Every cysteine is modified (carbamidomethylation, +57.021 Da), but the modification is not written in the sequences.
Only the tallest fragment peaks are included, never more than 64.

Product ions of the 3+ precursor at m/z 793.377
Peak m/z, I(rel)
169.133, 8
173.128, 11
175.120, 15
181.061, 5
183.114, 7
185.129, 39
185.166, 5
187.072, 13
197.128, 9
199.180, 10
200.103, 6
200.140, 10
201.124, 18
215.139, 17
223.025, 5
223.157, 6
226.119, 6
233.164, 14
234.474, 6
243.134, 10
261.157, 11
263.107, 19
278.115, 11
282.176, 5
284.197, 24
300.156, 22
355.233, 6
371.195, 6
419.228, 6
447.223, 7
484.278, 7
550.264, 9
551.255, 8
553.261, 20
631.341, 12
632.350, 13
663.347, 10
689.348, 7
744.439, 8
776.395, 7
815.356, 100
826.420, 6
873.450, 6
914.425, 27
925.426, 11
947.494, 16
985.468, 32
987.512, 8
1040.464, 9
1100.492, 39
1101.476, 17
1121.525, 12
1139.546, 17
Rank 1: ALVAEFLEQNYDAVFDNYEK (prob. 99%)
PTMs: none; Formula: C109H156N24O36; Intensity explained: 54%; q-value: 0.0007; Protein: Calcium-binding protein 39-like (cab39l, Q5U373); Residues: 193-212; Taxon: Danio rerio; Neutral mass: 2377.109 Da; Order not shown by the fragments: A1-L2, E8-Y11, F15-D16, N17-K20
Matched peaks: 553.261 [y(4)], 815.356 [y(6)], 914.425 [y(7)], 985.468 [y(8)], 1100.492 [y(9)], 185.129 [b(2)], 284.197 [b(3)], 355.233 [b(4)], 484.278 [b(5)], 631.341 [b(6)], 744.439 [b(7)], 187.072 [internal DA], 215.139 [internal LE-CO], 243.134 [internal LE], 278.115 [internal NY], 300.156 [internal VAE], 371.195 [internal LEQ], 447.223 [internal VAEF]

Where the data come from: Material from Danio rerio was analysed. Experimental condition: material: regenerating mandible tissue. Digestion enzyme: trypsin. What were the spectra measured on? Q Exactive HF. Fragment peaks have been charge-reduced to 1+ wherever their charge could be determined.